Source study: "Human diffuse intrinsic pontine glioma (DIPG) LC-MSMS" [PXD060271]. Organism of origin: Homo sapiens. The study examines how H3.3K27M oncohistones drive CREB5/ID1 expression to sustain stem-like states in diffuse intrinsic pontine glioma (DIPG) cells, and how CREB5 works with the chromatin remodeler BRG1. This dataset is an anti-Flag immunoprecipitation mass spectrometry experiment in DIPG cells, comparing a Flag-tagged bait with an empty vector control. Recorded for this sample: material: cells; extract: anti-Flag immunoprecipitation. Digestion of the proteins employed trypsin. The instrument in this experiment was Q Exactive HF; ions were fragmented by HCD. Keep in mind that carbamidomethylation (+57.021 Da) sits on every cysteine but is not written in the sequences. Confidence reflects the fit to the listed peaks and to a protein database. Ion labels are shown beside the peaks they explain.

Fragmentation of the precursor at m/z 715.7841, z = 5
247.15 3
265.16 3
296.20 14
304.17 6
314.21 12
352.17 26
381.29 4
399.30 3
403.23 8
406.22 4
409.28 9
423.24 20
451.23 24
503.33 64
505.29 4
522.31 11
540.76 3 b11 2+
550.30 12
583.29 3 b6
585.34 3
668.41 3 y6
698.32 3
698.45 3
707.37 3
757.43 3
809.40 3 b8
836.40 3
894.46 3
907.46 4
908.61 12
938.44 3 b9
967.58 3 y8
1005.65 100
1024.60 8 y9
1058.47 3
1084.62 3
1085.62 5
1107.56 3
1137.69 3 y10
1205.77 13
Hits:
- GQRPGSPEEAAALVEGLQHDPGQLLGWITAHVLK (0.60)